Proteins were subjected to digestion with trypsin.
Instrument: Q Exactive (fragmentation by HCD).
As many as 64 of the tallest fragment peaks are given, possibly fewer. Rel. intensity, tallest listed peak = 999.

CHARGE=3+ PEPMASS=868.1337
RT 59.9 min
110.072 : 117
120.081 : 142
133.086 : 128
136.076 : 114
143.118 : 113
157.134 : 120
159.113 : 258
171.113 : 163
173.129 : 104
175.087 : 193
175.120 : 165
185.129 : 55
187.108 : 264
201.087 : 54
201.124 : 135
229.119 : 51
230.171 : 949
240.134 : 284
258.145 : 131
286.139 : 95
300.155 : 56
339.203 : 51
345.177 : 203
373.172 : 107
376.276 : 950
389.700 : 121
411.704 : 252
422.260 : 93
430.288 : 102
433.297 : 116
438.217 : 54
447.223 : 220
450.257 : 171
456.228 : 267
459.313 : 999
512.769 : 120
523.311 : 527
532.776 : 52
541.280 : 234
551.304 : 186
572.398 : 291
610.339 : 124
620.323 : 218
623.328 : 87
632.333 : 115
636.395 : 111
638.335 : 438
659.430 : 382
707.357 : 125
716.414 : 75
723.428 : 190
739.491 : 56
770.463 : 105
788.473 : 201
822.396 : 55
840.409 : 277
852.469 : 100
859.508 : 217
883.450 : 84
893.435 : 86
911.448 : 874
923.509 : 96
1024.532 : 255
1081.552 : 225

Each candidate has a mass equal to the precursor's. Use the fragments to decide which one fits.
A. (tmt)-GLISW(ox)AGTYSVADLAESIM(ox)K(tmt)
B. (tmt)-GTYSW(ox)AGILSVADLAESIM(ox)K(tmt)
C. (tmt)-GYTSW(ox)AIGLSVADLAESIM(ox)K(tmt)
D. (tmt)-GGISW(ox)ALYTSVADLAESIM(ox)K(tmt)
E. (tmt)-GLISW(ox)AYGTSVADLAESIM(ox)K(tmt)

Candidate C, (tmt)-GYTSW(ox)AIGLSVADLAESIM(ox)K(tmt). Count the b and y ions that match: 6 for A, 11 for B, 13 for C, 6 for D and 6 for E.

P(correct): 0.90
Annotation: 459.313 (y2-CH4SO+), 376.276 (y1+), 230.171 (intact tag), 911.448 (b6+), 523.311 (y2+), 638.335 (b4+), 659.430 (y4-CH4SO+), 572.398 (y3-CH4SO+), 240.134 (int(GLS-H2O)), 840.409 (b5+), 1024.532 (b7+), 1081.552 (b8+), 620.323 (b4-H2O+), 859.508 (y6-CH4SO+), 788.473 (y5-CH4SO+), 723.428 (y4+), 551.304 (b3+), 450.257 (b2+), 258.145 (int(GLS)), 610.339 (a4+), 136.076 (Y immonium), 636.395 (y3+), 373.172 (int(SVAD)), 852.469 (y5+), 923.509 (y6+), 286.139 (int(VAD)), 422.260 (a2+), 893.435 (b6-H2O+), 883.450 (a6+), 300.155 (int(ADL)), 822.396 (b5-H2O+)